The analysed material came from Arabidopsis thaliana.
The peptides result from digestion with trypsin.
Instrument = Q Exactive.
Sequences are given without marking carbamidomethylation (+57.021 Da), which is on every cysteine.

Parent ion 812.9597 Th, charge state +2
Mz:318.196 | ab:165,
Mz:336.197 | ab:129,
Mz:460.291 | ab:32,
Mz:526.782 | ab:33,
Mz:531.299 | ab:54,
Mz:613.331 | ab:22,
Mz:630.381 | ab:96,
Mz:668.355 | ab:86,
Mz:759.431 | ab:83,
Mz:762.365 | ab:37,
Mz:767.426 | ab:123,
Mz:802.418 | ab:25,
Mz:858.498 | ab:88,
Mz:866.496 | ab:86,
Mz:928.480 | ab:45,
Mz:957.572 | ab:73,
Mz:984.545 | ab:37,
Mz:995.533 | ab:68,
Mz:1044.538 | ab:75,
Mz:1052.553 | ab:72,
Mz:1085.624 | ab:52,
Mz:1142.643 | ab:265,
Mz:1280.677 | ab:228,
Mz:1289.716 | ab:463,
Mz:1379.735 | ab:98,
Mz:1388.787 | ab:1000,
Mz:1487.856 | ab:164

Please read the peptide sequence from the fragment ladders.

At charge 2+, a precursor m/z of 812.9597 gives a neutral mass of 1623.905 Da.

Stepping through the y ions from the C-terminus, beginning from water plus a proton (19.018):
y? 630.381: +611.363 = a gap (residues unknown)
y? 759.431: +129.050 = E
y? 858.498: +99.067 = V
y? 957.572: +99.074 = V
y? 1085.624: +128.052 = Q
y? 1142.643: +57.019 = G
y? 1289.716: +147.073 = F
y? 1388.787: +99.071 = V
y? 1487.856: +99.069 = V
Gap from the last y ion to MH+: 137.06 = H

Start at 1.007 (a proton) and follow the b series from the N-terminus:
b? 668.355: +667.348 = a gap (residues unknown)
b? 767.426: +99.071 = V
b? 866.496: +99.070 = V
b? 995.533: +129.037 = E
b? 1052.553: +57.020 = G
b? 1280.677: +228.124 = possibly D + L/I, or E + V (order not shown)
b? 1379.735: +99.058 = V
From the final b ion to the full peptide (MH+, water subtracted): 227.17 = possibly K + V (order not shown)

Result: HVVFGQVVEG[228.124]V[227.17], incomplete where a mass is shown.

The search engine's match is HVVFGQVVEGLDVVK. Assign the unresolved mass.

228.124 = LD (calculated 228.111)
227.17 = VK (calculated 227.163)
The peptide's calculated mass is 1623.898 Da.

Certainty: confident, 99%
Ion assignments: y13 = 1388.787, y12 = 1289.716, y11 = 1142.643, b12 = 1280.677, b3-H2O = 318.196, y14 = 1487.856, b7 = 767.426, b13 = 1379.735, y6 = 630.381, y8 = 858.498, b8 = 866.496, b6 = 668.355, y7 = 759.431, y9 = 957.572, b10 = 1052.553, b9 = 995.533, y10 = 1085.624, b10++ = 526.782